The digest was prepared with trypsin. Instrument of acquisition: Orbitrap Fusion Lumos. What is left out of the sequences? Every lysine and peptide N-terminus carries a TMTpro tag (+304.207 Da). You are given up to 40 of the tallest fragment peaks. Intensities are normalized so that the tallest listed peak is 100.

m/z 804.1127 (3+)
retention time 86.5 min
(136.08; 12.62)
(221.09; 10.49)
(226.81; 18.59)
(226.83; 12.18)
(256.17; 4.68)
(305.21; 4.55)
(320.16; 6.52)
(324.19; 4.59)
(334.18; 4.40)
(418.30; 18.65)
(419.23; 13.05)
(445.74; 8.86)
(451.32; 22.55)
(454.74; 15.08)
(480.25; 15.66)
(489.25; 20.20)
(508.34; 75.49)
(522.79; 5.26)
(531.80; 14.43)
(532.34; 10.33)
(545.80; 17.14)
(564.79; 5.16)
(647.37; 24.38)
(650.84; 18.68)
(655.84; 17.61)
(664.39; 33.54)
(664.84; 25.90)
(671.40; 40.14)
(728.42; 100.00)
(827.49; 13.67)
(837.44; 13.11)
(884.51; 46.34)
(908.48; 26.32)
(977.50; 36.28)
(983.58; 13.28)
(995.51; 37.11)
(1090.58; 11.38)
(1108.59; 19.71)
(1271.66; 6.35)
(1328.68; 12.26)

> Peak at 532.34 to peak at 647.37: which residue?
Observed difference: 115.03. Matching residue: aspartate (D). Residue mass: 115.03.

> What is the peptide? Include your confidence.
INDW(kyn)ASIYGVVGVGYGK (prob. 0.90)

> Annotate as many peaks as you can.
  451.32 y1
  508.34 y2
  671.40 y3
  728.42 y4
  827.49 y5
  884.51 y6
  983.58 y7
  418.30 b1
  532.34 b2
  647.37 b3
  837.44 b4
  908.48 b5
  995.51 b6
  1108.59 b7
  1271.66 b8
  1328.68 b9
  977.50 b6-H2O
  1090.58 b7-H2O
  221.09 int(YG)
  256.17 int(GVV)
  320.16 int(YGV)
  334.18 int(IYG)
  419.23 int(YGVV)
  136.08 imm Y
  305.21 tag ion

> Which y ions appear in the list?
y1, y2, y3, y4, y5, y6 and y7.

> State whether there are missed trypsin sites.
No site was missed.